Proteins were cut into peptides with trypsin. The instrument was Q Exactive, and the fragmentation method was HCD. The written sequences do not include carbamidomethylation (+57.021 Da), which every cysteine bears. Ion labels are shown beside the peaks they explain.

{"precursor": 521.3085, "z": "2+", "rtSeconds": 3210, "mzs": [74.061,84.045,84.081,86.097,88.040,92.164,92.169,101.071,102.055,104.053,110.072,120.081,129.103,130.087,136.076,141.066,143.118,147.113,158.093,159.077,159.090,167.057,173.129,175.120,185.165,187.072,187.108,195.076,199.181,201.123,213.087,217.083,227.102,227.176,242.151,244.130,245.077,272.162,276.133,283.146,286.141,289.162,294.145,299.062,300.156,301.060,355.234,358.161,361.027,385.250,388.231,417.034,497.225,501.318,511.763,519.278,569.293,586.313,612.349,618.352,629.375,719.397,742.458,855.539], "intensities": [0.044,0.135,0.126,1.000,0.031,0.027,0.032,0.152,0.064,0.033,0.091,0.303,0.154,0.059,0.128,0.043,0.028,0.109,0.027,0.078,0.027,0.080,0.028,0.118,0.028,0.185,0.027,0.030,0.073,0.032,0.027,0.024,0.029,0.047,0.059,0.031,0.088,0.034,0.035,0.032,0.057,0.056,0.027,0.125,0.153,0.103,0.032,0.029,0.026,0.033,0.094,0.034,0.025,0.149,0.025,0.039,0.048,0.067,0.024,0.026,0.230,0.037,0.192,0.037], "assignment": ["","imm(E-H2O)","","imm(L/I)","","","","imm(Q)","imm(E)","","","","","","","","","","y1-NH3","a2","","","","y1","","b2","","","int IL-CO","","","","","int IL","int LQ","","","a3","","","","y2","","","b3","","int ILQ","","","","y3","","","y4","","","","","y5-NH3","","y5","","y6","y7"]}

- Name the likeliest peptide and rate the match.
  GEILQIVNR
Certainty: firm
Competing matches: none found

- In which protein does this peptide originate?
  Protein PALS2 (Pals2, Q9JLB0), residues 259 to 267.

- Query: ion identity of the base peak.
  That peak, m/z 86.097, is imm(L/I): the immonium ion of leucine or isoleucine.

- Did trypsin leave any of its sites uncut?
  Count: 0.